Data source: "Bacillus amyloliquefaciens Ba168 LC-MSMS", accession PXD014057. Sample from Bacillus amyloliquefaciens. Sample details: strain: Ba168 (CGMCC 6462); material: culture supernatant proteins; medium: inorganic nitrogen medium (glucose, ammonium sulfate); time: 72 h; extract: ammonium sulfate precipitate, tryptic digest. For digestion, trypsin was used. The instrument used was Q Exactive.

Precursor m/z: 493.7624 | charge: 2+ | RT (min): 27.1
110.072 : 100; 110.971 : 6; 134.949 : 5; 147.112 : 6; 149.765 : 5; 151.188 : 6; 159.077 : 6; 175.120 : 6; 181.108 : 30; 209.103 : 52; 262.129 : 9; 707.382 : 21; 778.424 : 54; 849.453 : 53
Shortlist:
- HAASGFLAGR [fairly high, 90%]
Modified residues: none
Molecular formula: C43H67N15O12
Monoisotopic mass: 985.5094 Da
Precursor error: +0.9 ppm
Intensity explained: 92%
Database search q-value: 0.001
From protein: PQQ-binding-like beta-propeller repeat protein (PV946_07980, A0AAP4DIN9)
Location: 44-53
Protein's organism: Bacillus amyloliquefaciens
Peptide ends: one end was not made by the enzyme
Order not shown by the fragments: S4-G9
Peak labels: 110.072 [imm(H)], 159.077 [int. AS], 175.120 [y1], 181.108 [a2], 209.103 [b2], 262.129 [b3-H2O], 707.382 [y7], 778.424 [y8], 849.453 [y9]